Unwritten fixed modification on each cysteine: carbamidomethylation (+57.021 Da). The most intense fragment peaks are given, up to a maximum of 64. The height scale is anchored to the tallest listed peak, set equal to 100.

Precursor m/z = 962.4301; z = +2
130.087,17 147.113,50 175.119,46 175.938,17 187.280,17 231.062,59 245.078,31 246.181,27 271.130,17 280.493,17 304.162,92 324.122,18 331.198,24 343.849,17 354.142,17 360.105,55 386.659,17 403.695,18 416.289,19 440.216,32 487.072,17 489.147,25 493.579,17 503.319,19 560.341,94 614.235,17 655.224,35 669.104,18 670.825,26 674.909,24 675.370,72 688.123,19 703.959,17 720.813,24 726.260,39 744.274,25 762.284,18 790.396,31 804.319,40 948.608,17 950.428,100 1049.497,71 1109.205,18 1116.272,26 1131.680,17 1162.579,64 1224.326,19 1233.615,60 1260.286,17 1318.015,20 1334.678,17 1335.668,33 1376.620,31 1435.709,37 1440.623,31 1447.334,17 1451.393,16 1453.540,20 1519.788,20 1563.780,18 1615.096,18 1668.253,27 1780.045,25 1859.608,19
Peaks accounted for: 147.11 [y1 +K] | 246.18 [y2 +V] | 416.29 [y4 +GL] | 503.32 [y5 +S] | 560.34 [y6 +G] | 675.37 [y7 +N[Deamidated]] | 790.40 [y8 +D] | 950.43 [y9 +C] | 1049.50 [y10 +V] | 1162.58 [y11 +L] | 1233.62 [y12 +A] | 1435.71 [y14 +TT] | 231.06 [b2 +DD] | 360.11 [b3 +E] | 489.15 [b4 +E] | 762.28 [b7 +TTA] | 130.09 [y1-NH3] | 744.27 [b7-H2O] | 245.08 [int. DE]
Best hit: DDEETTALVCDN[Deamidated]GSGLVK - 99%
Modified residues: deamidation on N12
Mass error: +2.1 ppm
Explained intensity: 45%
Backbone bonds with an ion: 14 of 17
Protein's organism: Homo sapiens
Observed mass: 1922.846 Da
Order not shown by the fragments: G15-L16

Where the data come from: Sample from Homo sapiens. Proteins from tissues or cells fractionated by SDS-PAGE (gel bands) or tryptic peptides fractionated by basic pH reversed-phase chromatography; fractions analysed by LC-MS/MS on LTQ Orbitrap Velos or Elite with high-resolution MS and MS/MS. Conditions of this sample: clinical group: histologically normal; time: adult; material: heart; extract: basic reversed-phase peptide fractionation; method: basic reversed-phase fractionation, LTQ Orbitrap Elite; fraction: 03. Tandem mass spectra were obtained by HCD.